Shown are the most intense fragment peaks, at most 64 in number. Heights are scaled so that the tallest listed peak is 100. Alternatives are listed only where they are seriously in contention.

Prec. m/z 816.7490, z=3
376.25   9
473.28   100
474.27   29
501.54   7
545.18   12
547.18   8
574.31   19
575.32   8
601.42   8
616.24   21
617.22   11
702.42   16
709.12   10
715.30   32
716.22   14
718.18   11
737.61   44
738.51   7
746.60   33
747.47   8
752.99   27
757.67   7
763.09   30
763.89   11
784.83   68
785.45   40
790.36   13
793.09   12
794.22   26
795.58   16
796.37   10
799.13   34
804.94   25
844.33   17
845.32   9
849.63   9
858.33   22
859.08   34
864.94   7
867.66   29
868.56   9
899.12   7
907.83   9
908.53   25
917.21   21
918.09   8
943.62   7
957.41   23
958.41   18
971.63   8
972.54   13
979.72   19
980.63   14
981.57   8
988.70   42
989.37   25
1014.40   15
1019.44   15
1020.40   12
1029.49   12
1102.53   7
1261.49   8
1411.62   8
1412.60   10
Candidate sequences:
#1 [Acetyl]-TTENGAVELGSQSLSTEQTPK[TMT6plex], very strong
Modified residues: acetylation on the N-terminus and a TMT 6/10/11-plex tag on K21
Precursor mass error: +0.9 ppm
Explained intensity: 45%
Backbone bonds with an ion: 12 of 20
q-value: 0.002
Residues whose order the peaks leave open: T1-T2, E3-G5, S11-L14, S15-E17
What each peak is: 376.25 [y1] | 473.28 [y2] | 574.31 [y3] | 702.42 [y4] | 1019.44 [y7] | 718.18 [y11 2+] | 746.60 [y12 2+] | 867.66 [y14 2+] | 917.21 [y15 2+] | 1102.53 [y19 2+] | 545.18 [b5] | 616.24 [b6] | 844.33 [b8] | 957.41 [b9] | 1014.40 [b10] | 988.70 [b19 2+] | 943.62 [y16-H2O 2+] | 1411.62 [b14-H2O] | 1412.60 [b14-NH3] | 864.94 [b17-H2O 2+] | 715.30 [b7 or b14 2+] | 474.27 [y2 M+1] | 575.32 [y3 M+1] | 617.22 [b6 M+1] | 845.32 [b8 M+1] | 958.41 [b9 M+1] | 1020.40 [y7 M+1]

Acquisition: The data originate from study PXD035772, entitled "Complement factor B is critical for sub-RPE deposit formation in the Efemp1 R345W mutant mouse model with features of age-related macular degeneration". Sample source (organism): Mus musculus. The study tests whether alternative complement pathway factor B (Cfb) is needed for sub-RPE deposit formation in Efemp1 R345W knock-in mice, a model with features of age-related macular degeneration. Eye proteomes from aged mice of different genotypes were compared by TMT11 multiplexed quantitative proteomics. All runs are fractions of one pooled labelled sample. The proteins were cleaved with trypsin. Instrument: Orbitrap Fusion Lumos (fragmentation by CID). Fragments were measured at unit resolution, so match them within 0.5 m/z.